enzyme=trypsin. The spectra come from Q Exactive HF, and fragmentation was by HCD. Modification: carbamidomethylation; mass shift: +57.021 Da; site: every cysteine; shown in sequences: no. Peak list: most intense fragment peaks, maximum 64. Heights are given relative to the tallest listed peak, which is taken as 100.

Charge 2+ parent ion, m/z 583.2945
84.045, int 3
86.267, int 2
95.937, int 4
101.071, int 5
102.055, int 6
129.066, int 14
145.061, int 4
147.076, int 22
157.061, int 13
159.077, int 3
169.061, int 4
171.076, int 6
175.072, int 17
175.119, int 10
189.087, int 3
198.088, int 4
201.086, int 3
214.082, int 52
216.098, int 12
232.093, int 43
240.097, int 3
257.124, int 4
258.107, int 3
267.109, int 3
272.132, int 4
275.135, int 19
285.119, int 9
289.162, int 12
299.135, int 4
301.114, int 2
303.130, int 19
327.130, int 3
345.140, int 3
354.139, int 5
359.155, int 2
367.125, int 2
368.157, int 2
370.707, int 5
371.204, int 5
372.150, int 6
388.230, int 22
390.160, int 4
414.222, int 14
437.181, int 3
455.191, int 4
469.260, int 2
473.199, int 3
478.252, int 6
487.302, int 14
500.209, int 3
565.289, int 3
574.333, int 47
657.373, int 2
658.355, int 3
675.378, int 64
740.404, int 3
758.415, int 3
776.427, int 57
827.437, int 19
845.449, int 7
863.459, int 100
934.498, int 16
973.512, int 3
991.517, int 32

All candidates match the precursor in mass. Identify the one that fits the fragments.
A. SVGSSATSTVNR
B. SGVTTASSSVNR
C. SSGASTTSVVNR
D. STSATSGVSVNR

The answer is C, SSGASTTSVVNR. For the b and y ions, the match counts are 3 for A, 4 for B, 14 for C and 5 for D.

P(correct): 99%
Labelled peaks: 101.07 = int GA-CO | 129.07 = int GA | 145.06 = int SG | 147.08 = a2 | 157.06 = b2-H2O | 159.08 = int AS | 171.08 = int ST-H2O | 175.07 = b2 | 175.12 = y1 | 189.09 = int ST | 198.09 = int SGA-H2O | 214.08 = b3-H2O | 216.10 = int SGA | 232.09 = b3 | 272.13 = y2-NH3 | 275.14 = a4 | 285.12 = b4-H2O | 289.16 = y2 | 303.13 = b4 | 371.20 = y3-NH3 | 372.15 = b5-H2O | 388.23 = y3 | 390.16 = b5 | 473.20 = b6-H2O | 487.30 = y4 | 574.33 = y5 | 657.37 = y6-H2O | 658.36 = y6-NH3 | 675.38 = y6 | 758.42 = y7-H2O | 776.43 = y7 | 845.45 = y8-H2O | 863.46 = y8 | 934.50 = y9 | 973.51 = y10-H2O | 991.52 = y10